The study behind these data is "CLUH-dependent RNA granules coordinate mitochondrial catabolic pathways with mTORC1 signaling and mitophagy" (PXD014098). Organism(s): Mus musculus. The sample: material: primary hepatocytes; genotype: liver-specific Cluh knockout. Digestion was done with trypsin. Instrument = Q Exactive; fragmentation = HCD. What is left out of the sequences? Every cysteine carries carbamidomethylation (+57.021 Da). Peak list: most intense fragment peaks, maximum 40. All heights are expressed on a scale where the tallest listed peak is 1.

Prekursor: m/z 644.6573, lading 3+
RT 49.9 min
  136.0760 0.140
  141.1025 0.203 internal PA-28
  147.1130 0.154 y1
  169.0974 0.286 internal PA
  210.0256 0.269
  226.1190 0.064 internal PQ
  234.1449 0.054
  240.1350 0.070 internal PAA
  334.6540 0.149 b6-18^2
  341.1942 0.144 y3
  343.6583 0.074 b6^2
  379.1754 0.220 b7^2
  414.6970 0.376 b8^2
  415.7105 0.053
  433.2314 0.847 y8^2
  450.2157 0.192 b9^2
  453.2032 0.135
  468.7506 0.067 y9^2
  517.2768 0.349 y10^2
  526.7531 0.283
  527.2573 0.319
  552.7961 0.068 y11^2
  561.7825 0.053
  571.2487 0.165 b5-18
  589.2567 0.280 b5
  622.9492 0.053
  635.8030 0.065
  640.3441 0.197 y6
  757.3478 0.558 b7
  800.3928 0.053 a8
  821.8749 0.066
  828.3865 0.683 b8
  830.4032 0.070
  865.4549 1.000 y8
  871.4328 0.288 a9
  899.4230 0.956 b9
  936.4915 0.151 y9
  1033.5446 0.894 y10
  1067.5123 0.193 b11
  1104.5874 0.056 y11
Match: RDDTTPAAAPAPQGLEHGK [98%]
Modifications: none
Theoretical neutral mass: 1930.9497 Da
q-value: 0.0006
Taxon: Mus musculus
Observed mass: 1930.950 Da
Stretches of unproven order: R1-T5, P12-Q13, G14-E16, H17-G18